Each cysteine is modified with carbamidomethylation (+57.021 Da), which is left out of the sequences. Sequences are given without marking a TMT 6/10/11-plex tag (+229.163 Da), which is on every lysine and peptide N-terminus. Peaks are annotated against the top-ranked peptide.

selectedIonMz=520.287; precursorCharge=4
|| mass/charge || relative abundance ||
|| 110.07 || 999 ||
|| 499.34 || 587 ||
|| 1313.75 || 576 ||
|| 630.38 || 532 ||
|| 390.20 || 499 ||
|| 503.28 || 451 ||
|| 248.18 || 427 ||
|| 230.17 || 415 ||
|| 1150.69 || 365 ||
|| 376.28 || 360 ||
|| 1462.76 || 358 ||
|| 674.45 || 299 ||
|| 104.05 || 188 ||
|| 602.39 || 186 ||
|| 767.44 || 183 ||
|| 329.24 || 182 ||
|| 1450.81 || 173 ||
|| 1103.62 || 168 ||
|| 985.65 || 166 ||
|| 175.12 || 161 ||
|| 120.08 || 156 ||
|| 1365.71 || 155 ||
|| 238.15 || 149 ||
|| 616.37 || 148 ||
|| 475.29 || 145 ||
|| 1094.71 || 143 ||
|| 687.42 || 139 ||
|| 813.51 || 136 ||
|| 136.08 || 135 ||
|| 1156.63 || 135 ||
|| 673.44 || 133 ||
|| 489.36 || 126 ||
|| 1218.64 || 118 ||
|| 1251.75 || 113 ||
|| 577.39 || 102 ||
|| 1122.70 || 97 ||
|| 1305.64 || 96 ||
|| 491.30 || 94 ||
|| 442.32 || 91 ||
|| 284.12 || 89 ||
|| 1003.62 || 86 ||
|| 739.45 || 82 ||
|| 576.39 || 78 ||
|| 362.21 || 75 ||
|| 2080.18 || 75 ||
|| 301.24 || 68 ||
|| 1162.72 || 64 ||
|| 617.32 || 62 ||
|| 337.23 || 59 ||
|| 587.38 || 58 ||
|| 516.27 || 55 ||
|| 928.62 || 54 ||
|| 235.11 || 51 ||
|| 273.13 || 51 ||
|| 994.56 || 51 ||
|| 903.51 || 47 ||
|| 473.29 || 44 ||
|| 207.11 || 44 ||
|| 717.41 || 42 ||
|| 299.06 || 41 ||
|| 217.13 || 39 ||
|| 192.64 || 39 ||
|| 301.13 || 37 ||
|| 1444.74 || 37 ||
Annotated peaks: y1 +R (175.12); y4 +GFH (516.27); y5 +T (617.32); y7 +KE (1103.62); y8 +D (1218.64); y9 +F (1365.71); y10 +P (1462.76); b1 +C (390.20); b2 +I (503.28); b3 +L (616.37); y10-H2O (1444.74); a1 (362.21); a2 (475.29); PFDK internal (717.41); immonium H (110.07); immonium F (120.08); intact tag (230.17)
Best hit: CILPFDKETGFHR, secure
Modified residues: only the fixed ones
Elemental formula: C89[13C]8H150N22[15N]2O24S
Intensity explained: 36%
Bond coverage: 9 of 12
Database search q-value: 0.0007
From protein: SRA stem-loop-interacting RNA-binding protein, mitochondrial (SLIRP, Q9GZT3)
Neutral mass: 2077.119 Da
Order not shown by the fragments: K7-E8, G10-H12

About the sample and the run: Origin (species): Homo sapiens. Recorded for this sample: material: esophageal biopsy; multiplexed: Barrett's esophagus, paired adjacent normal and non-Barrett's control biopsies. The digesting enzyme was trypsin. The instrument in this experiment was Q Exactive HF-X. Fragment peaks have been charge-reduced to 1+ wherever their charge could be determined.